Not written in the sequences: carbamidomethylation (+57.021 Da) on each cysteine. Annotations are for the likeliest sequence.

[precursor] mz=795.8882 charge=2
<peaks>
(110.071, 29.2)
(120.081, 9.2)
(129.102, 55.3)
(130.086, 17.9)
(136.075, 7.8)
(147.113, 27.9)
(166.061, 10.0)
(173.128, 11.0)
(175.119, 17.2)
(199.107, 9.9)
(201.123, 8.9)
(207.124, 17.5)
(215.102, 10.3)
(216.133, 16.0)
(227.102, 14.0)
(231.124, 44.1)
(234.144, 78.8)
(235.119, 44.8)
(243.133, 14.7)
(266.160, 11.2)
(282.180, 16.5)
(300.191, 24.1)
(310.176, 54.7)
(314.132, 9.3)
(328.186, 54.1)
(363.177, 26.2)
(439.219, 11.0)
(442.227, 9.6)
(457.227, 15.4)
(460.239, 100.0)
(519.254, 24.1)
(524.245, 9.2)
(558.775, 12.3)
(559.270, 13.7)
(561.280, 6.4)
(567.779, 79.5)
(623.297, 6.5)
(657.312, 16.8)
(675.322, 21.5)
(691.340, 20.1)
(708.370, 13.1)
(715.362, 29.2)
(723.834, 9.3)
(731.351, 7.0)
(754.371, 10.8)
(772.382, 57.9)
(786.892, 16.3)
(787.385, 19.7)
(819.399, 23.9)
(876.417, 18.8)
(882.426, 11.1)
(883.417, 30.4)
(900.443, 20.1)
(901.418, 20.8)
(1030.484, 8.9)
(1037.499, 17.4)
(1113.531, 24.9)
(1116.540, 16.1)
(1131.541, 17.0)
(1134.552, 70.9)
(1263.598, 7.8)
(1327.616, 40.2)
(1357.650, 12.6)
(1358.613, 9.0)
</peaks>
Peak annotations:
  147.11 y1
  234.14 y2
  460.24 y4
  715.36 y7
  772.38 y8
  900.44 y9
  1037.50 y10
  519.25 y10^2+
  1134.55 y11
  567.78 y11^2+
  1263.60 y12
  215.10 b2
  328.19 b3
  457.23 b4
  691.34 b6
  819.40 b7
  876.42 b8
  1030.48 b10
  1131.54 b11
  129.10 y1-H2O
  130.09 y1-NH3
  216.13 y2-H2O
  442.23 y4-H2O
  754.37 y8-H2O
  882.43 y9-H2O
  883.42 y9-NH3
  1116.54 y11-H2O
  558.78 y11-H2O^2+
  559.27 y11-NH3^2+
  623.30 y12-H2O^2+
  310.18 b3-H2O
  439.22 b4-H2O
  1113.53 b11-H2O
  300.19 a3
  786.89 parent-H2O^2+
  173.13 internal-SL-CO
  199.11 internal-TP
  201.12 internal-SL
  207.12 internal-PH-CO
  227.10 internal-EP
  235.12 internal-PH
  243.13 internal-LE
  314.13 internal-PES
  363.18 internal-PHQ
  110.07 immonium H
Peptide: [Formyl]-VSLEPHQGPGTPESK, 0.80; or VS[Formyl]LEPHQGPGTPESK, 0.05
The doubt is over which residue is modified.
Species: Homo sapiens
Measured neutral mass: 1589.762 Da

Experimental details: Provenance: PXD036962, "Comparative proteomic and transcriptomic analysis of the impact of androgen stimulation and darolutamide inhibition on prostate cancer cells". organism=Homo sapiens. Sample conditions: strain: VCaP; material: prostate cancer cell line. The protein sample was treated with trypsin for digestion. Instrument used: Q Exactive Plus. Fragmentation used: HCD.